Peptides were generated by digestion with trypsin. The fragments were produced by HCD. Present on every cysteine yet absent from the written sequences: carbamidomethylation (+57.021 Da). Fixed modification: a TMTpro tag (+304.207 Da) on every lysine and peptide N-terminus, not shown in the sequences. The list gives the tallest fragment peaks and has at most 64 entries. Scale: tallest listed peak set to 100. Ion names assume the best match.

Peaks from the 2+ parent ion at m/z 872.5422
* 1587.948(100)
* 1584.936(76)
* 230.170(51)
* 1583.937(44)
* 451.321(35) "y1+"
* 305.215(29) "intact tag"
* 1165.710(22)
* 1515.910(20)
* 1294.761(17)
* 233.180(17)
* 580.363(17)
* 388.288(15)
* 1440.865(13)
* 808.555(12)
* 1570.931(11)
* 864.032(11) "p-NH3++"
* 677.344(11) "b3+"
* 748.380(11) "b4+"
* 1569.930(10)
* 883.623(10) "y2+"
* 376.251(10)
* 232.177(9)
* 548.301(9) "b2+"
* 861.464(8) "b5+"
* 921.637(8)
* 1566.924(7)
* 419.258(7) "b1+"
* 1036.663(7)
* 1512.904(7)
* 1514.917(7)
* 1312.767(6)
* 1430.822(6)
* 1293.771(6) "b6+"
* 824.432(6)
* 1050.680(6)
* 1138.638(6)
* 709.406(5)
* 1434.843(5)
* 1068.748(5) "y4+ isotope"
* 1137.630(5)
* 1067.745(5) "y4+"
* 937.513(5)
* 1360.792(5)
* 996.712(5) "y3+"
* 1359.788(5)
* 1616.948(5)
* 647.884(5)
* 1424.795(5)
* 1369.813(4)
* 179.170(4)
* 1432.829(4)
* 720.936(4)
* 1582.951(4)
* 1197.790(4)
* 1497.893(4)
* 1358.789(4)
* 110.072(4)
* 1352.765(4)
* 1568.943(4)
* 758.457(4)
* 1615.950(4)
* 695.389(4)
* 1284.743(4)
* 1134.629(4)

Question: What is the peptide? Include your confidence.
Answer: NEEALKK - 99%
Probable second peptide in the scan: ALKDEEK/2 at m/z 873.04, with y2+ 580.363, y3+ 709.406, y4+ 824.432, b3+ 921.637, b4+ 1036.663, b5+ 1165.710, b6+ 1294.761, y6+ 1369.813